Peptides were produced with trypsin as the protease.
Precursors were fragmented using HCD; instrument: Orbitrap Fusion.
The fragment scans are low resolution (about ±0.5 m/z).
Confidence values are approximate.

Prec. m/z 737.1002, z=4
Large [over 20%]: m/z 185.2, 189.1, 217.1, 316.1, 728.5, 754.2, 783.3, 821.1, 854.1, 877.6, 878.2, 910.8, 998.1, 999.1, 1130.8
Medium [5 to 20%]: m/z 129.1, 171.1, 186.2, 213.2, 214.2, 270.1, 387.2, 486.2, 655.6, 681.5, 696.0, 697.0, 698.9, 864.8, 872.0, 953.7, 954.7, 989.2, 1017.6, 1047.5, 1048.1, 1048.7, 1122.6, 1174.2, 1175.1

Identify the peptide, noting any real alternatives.
1) SEVAVLSPEKAENDDTYKDDVNHNQK (99%)

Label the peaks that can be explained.
m/z 129.1: y1-H2O
m/z 189.1: a2
m/z 217.1: b2
m/z 316.1: b3
m/z 387.2: b4
m/z 486.2: b5
m/z 681.5: y11²⁺
m/z 754.2: y19³⁺
m/z 783.3: b8 or y20³⁺
m/z 821.1: y21³⁺
m/z 877.6: y23³⁺
m/z 910.8: y24³⁺
m/z 953.7: y16²⁺ or y25³⁺
m/z 989.2: b18²⁺
m/z 1017.6: y17²⁺
m/z 1130.8: y19²⁺
m/z 1174.2: y20²⁺

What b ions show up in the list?
b2, b3, b4, b5 and b18.

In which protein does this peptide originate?
Mitogen-activated protein kinase kinase kinase 1 (Map3k1, P53349), residues 1132 to 1157.

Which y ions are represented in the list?
y11, y17, y19, y20, y21, y23 and y24.